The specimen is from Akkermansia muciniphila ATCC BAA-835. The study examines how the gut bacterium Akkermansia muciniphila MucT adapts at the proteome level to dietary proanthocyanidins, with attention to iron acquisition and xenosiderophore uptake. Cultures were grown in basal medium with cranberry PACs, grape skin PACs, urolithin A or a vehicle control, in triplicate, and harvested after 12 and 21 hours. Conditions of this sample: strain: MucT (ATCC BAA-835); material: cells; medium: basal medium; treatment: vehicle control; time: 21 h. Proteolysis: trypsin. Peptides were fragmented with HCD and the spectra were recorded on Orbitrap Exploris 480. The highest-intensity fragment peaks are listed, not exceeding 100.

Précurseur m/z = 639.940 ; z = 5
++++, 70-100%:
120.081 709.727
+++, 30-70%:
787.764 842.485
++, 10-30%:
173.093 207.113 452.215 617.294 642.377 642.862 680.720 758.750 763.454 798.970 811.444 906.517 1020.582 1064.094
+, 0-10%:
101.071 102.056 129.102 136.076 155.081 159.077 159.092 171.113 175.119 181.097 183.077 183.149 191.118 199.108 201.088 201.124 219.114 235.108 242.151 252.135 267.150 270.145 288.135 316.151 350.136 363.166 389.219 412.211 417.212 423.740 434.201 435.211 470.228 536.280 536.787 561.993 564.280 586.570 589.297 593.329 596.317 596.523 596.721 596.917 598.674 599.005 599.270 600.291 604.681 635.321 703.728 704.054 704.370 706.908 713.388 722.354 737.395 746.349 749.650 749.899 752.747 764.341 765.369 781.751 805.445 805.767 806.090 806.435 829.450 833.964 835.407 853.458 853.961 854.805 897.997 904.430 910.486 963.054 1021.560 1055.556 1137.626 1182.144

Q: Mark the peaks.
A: immonium Q 101.071, a1 102.056, immonium F 120.081, int AS 159.077, immonium W 159.092, int PT-CO 171.113, a2 173.093, y1 175.119, int PT-H2O 181.097, b2-H2O 183.077, int AF-CO 191.118, int PT 199.108, b2 201.088, int SF-CO 207.113, int AF 219.114, int SF 235.108, int LQ 242.151, a3 270.145, int SDL 316.151, int FSD 350.136, int PTAF 417.212, y6++ 423.740, b5-H2O 452.215, b5 470.228, y8++ 536.787, y14+++ 561.993, int PTAFF 564.280, a6 589.297, y9++ 593.329, y15+++ 604.681, b6 617.294, int PTAFFA 635.321, y16+++ 642.377, y10++ 642.862, y17+++ 680.720, y11++ 706.908, y18+++ 709.727, b7-H2O 746.349, y19+++ 758.750, y12++ 763.454, y20+++ 787.764, y13++ 798.970, y21+++ 811.444, y6-NH3 829.450, y14-NH3++ 833.964, b8 835.407, y14++ 842.485, y15-NH3++ 897.997, b9-H2O 904.430, y15++ 906.517, y16++ 963.054, y17++ 1020.582, y8-NH3 1055.556, y18++ 1064.094, y19++ 1137.626

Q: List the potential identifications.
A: EAPTAFFASFSDLQSALKVLPENSKWRR
Match probability: 0.99

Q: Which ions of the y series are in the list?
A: y1, y6, y8, y9, y10, y11, y12, y13, y14, y15, y16, y17, y18, y19, y20 and y21.

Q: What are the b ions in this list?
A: b2, b5, b6 and b8.

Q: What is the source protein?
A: beta-galactosidase (Amuc_0824, B2UQC2), residues 51 to 78.